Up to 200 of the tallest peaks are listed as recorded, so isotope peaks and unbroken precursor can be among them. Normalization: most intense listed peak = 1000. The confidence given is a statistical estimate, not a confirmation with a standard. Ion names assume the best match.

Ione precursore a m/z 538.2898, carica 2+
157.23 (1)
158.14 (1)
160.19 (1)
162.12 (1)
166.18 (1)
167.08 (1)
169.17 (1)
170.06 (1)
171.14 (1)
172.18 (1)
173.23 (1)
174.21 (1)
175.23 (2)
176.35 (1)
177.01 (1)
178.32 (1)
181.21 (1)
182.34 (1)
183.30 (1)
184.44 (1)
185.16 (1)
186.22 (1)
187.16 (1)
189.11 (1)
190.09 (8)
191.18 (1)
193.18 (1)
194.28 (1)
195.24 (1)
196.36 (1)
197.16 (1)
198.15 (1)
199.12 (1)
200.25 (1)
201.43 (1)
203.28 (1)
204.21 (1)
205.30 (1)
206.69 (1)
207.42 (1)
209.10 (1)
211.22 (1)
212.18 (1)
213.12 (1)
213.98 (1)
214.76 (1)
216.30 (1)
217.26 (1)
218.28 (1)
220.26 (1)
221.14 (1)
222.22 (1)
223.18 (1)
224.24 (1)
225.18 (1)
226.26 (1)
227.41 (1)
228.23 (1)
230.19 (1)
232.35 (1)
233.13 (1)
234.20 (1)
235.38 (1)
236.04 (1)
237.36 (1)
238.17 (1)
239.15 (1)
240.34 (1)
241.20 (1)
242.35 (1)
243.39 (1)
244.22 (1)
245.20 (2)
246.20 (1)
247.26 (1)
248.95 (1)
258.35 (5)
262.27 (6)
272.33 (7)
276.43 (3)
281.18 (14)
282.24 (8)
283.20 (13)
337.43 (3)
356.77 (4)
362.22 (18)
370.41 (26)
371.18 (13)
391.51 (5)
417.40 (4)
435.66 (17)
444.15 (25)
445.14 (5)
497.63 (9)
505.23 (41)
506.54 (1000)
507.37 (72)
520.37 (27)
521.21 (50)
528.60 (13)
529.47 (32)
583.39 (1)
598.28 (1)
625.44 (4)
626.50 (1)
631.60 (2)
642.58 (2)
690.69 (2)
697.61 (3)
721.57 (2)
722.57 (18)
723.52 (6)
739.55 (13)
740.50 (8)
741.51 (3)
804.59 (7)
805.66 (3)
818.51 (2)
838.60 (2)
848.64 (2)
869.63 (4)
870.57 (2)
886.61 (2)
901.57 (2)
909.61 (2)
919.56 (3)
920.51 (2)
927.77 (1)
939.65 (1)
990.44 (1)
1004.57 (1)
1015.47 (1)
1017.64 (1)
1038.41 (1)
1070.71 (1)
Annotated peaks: 370.41 [y6^2]; 444.15 [y7^2]; 529.47 [precursor-18^2]
ID: (+42.01)-M(+15.99)FPTIRPR
How sure: strong, 90%
Other contenders: none in contention
Mods: acetylation on the N-terminus and oxidation on M1
Mass error: +0.6 ppm
Bond coverage: 2 of 7
Species: Synechocystis sp.
Stretches of unproven order: P3-R8

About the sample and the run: The sample was obtained from Synechocystis sp. PCC 6803. enzyme=trypsin. The spectra were recorded on LTQ Orbitrap Velos. The fragment scans are low resolution (about ±0.5 m/z).